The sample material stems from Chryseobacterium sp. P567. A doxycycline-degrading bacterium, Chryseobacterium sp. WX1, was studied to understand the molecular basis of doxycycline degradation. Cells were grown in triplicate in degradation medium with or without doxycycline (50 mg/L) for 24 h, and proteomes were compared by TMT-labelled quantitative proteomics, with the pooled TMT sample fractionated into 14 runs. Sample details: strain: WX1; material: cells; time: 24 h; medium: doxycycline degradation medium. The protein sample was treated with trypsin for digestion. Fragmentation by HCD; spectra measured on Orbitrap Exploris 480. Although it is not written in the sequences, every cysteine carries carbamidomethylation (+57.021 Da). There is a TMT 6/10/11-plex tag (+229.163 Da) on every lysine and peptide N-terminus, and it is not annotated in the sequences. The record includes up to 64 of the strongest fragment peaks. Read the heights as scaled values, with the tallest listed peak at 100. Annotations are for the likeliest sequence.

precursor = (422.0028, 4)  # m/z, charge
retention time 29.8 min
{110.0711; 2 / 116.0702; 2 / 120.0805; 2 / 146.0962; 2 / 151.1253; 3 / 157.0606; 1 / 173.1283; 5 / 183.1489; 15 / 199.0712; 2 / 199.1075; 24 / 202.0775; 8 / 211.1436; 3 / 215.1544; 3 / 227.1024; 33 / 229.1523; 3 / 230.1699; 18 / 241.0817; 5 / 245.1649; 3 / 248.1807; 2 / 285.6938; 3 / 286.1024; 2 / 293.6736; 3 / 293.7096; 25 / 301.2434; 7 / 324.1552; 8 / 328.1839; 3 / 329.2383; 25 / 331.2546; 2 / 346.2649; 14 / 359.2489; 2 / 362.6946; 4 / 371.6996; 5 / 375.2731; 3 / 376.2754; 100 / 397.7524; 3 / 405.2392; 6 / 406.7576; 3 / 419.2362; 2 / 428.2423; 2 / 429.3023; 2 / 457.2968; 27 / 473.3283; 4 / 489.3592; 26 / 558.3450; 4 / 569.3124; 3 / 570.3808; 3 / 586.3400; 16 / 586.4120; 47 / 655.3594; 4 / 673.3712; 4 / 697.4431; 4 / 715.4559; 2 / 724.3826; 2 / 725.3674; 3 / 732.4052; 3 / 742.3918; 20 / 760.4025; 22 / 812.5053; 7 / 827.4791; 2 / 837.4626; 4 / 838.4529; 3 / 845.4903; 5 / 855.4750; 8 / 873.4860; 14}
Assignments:
m/z 376.2754: y1
m/z 489.3592: y2
m/z 586.4120: y3
m/z 293.7096: y3^2+
m/z 715.4559: y4
m/z 812.5053: y5
m/z 406.7576: y5^2+
m/z 329.2383: b1
m/z 457.2968: b2
m/z 586.3400: b3
m/z 673.3712: b4
m/z 760.4025: b5
m/z 873.4860: b6
m/z 359.2489: y1-NH3
m/z 697.4431: y4-H2O
m/z 397.7524: y5-H2O^2+
m/z 569.3124: b3-NH3
m/z 655.3594: b4-H2O
m/z 742.3918: b5-H2O
m/z 855.4750: b6-H2O
m/z 301.2434: a1
m/z 429.3023: a2
m/z 558.3450: a3
m/z 732.4052: a5
m/z 845.4903: a6
m/z 183.1489: int(IP-CO)
m/z 199.1075: int(PE-CO)
m/z 211.1436: int(IP)
m/z 227.1024: int(PE)
m/z 324.1552: int(PEP)
m/z 230.1699: intact tag
Hits:
- VQESSIPEPIK (confidence 99%)
Mods: only the fixed ones
Molecular formula: C70[13C]8H131N15[15N]2O23
Calculated monoisotopic mass: 1683.9813 Da
Bond coverage: 10 of 10
Residues the ladder does not order: none